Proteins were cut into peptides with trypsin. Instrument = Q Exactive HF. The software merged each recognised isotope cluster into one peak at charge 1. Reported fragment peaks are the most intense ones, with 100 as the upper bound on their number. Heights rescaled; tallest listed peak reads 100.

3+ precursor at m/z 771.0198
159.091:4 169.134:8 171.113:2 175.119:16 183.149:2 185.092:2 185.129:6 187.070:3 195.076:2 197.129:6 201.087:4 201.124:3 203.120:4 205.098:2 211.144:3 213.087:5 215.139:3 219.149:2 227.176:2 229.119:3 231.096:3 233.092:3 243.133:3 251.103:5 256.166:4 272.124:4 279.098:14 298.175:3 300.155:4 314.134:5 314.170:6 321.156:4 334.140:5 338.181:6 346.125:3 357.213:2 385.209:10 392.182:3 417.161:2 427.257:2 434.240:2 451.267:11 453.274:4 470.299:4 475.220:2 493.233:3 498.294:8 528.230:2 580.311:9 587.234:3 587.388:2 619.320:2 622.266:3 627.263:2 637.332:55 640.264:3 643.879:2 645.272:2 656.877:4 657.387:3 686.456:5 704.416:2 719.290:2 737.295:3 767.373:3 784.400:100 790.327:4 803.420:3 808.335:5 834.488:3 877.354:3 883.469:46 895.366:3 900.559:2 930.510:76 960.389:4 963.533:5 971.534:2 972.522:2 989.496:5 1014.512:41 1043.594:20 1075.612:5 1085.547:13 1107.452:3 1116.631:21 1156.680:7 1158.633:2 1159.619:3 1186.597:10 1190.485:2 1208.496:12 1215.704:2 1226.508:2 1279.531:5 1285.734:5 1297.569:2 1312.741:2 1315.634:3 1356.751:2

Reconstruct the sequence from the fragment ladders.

The precursor is at m/z 771.0198, its charge is 3+, and its neutral mass is 2310.038 Da.

Reading from the C-terminal end, the y series starts at water plus a proton (19.018):
y1 175.119: +156.101 = R
y2 338.181: +163.062 = Y
y3 451.267: +113.086 = L/I
y4 580.311: +129.044 = E
y5 637.332: +57.021 = G
y6 784.400: +147.068 = F
y7 883.469: +99.069 = V
y8 1014.512: +131.043 = M
y9 1085.547: +71.035 = A
y10 1186.597: +101.050 = T
y11 1315.634: +129.037 = E
From the last y ion to the whole peptide (MH+): 995.41 = a stretch that the mass alone does not identify

b series, reading in from the N-terminus, initial value a proton (1.007):
b2 279.098: +278.091 = a gap that could be D + Y, or F + M, or M + M(+15.99)
b3 392.182: +113.084 = L/I
b4 493.233: +101.051 = T
b5 622.266: +129.033 = E
b6 737.295: +115.029 = D
b7 808.335: +71.040 = A
b8 895.366: +87.031 = S
b 1226.508: +331.142 = a stretch that the mass alone does not identify

From b 895.366, y 1315.634 and the neutral mass: 101.05 = T

That gives (278.091 Da)LTEDASTETAMVFGELYR; these steps do not settle the rest. Any L could be I.

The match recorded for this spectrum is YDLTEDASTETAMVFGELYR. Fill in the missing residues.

- YD: calculated 278.090, observed 278.091
Peptide mass: 2310.036 Da (calculated).

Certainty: confident
What each peak is: y6 784.400; y5 637.332; y7 883.469; y8 1014.512; y1 175.119; b2 279.098; y9 1085.547; b11-H2O 1208.496; y3 451.267; y10 1186.597; y4 580.311; y2 338.181; int. LT-H2O 197.129; a2 251.103; int. TE-H2O 213.087; b7 808.335; b12-H2O 1279.531; int. FGE 334.140; int. GEL 300.155; y2-NH3 321.156; b7-H2O 790.327; int. DL-CO 201.124; b10-H2O 1107.452; int. TE 231.096; b3 392.182; b4 493.233; b8-H2O 877.354; y11 1315.634; b6 737.295; int. TED 346.125; b8 895.366; y6-NH3 767.373; int. LT 215.139; b5 622.266; int. EL 243.133; int. DA 187.070; int. DL 229.119; b11 1226.508; y3-NH3 434.240; b4-H2O 475.220; int. FG 205.098; b6-H2O 719.290; int. TEDA 417.161; y5-H2O 619.320